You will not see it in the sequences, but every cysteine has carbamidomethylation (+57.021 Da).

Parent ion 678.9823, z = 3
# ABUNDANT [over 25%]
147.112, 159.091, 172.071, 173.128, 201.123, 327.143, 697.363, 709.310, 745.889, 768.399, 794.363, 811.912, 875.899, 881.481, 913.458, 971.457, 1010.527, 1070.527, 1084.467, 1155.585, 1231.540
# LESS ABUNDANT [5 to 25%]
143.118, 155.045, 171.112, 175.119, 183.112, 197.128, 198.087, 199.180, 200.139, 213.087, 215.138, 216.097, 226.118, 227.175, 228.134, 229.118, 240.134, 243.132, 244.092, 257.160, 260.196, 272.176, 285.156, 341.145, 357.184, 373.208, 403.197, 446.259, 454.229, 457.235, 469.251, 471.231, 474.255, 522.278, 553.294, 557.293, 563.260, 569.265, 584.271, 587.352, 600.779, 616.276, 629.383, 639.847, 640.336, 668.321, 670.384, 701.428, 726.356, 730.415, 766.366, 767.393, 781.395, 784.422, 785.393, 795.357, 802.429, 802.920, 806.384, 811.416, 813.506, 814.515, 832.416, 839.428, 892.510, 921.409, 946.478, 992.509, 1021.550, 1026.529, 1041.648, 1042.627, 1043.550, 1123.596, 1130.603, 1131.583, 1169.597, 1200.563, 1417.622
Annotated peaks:
  175.119 y1 +R
  563.260 y4 +ECV
  806.384 y6 +KD
  921.409 y7 +D
  1084.467 y8 +Y
  1231.540 y9 +F
  616.276 y9^2
  1417.622 y10 +W
  709.310 y10^2
  794.363 y12^2 +GI
  875.899 y13^2 +Y
  584.271 y13^3
  172.071 b2 +GN
  285.156 b3 +I
  155.045 b2-NH3
  257.160 a3
  159.091 immonium W
Peptide call: GNIYGIWFYDKDECVR
How sure: near certain, 99%
Monoisotopic mass: 2033.9305 Da | Precursor mass error: -2.7 ppm | Intensity explained: 22% | Bond coverage: 10 of 15 | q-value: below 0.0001 | Species: Nasonia vitripennis | Stretches of unproven order: G1-N2, G5-I6, K11-D12, E13-V15
Probably co-isolated: KLEADINELEIALDHANK (3+), giving y1 147.112, y4 469.251, b5 557.293, y6 697.363, y7 768.399, b7 784.422, y8 881.481, b8 913.458, y9 1010.527, b10 1155.585

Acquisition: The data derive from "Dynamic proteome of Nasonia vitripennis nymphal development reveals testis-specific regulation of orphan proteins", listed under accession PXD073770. Taxonomy: Nasonia vitripennis. Digestion enzyme: trypsin. MS used: Q Exactive HF.